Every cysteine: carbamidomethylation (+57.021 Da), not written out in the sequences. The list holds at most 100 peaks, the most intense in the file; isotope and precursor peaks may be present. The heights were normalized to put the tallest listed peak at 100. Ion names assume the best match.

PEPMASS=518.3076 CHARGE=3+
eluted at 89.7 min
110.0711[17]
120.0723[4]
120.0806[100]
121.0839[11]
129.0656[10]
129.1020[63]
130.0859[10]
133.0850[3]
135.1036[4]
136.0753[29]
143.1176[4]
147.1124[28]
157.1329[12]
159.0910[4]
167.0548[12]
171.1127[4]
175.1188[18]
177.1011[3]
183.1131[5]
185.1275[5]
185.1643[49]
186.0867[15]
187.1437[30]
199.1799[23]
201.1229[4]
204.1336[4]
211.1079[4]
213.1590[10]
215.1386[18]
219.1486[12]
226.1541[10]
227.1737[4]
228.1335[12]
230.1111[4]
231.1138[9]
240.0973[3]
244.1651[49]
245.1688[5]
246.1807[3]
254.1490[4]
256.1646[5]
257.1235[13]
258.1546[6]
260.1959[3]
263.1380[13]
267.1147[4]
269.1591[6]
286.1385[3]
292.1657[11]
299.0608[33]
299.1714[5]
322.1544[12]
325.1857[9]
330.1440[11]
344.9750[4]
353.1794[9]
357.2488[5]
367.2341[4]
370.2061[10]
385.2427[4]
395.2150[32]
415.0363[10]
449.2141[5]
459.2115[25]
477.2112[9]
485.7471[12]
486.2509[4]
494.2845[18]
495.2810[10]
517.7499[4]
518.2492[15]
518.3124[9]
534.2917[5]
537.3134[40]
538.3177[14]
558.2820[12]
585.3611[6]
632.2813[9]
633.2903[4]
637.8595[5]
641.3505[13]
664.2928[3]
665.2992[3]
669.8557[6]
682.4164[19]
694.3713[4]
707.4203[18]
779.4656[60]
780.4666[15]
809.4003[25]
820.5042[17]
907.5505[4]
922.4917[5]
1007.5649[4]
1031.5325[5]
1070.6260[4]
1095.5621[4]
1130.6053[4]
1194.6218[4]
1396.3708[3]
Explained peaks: 129.1020 (y1-H2O), 130.0859 (y1-NH3), 136.0753 (Imm-Y), 147.1124 (y1), 211.1079 (b2-NH3), 228.1335 (b2), 246.1807 (y2), 299.1714 (b3), 353.1794 (b4-NH3), 370.2061 (b4), 585.3611 (y5), 682.4164 (y6), 779.4656 (y7), 780.4666 (y7 iso1), 907.5505 (y8), 1070.6260 (y9)
Candidates:
- INAAIYKPPPLEVK | 99%
Modified residues: none
Precursor mass error: -1.0 ppm
Bond coverage: 10 of 13
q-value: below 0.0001
Protein's organism: Mus musculus
Precursor neutral mass: 1551.901 Da

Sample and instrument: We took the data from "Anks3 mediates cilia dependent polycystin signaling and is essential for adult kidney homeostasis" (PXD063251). Sample organism: Mus musculus. Conditions of this sample: strain: Pkd1 flox/flox; Pax8rtTA; TetOCre; material: primary kidney cell culture; extract: anti-Anks3 immunoprecipitate, 75 kDa gel band. Proteolysis: trypsin. Analysis was carried out on Q Exactive Plus.